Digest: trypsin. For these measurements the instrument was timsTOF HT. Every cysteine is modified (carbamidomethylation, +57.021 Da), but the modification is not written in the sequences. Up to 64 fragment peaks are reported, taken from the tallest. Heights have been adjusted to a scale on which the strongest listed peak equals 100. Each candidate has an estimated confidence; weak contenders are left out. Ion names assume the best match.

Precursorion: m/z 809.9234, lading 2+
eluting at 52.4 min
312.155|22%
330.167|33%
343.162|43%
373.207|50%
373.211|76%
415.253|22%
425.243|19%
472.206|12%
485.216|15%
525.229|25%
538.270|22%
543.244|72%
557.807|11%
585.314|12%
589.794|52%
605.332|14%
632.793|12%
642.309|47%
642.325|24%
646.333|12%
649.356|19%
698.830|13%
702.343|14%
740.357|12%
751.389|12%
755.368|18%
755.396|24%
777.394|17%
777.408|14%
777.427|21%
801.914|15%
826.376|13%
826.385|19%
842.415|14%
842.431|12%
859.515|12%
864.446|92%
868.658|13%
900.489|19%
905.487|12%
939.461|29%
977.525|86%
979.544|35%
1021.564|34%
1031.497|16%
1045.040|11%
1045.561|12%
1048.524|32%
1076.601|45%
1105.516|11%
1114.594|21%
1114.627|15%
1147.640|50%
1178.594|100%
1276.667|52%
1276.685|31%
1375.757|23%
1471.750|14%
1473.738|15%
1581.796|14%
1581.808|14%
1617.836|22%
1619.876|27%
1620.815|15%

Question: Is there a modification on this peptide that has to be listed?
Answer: Negative.

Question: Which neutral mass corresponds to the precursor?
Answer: Mass (neutral) 1617.832 Da, computed as (m/z − 1.00728) × 2.

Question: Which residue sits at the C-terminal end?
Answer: Lysine, symbol K.

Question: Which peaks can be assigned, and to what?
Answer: 864.446: y7, 977.525: y8, 543.244: b5, 373.207: y3, 1147.640: y10, 642.309: b6, 1076.601: y9, 343.162: b3, 1276.685: y11, 525.229: b5-H2O, 755.396: b7, 1375.757: y12, 649.356: y5, 777.408: y6, 472.206: b4, 842.431: b8

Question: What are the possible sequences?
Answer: NEVEAVLSQYIPEK, 99%
Likely interfering peptide: ELSIPAALSSNPFM[+15.9949]K [z=2] - 330.167: b3, 538.270: y4, 826.376: y7, 939.461: y8, 1178.594: y11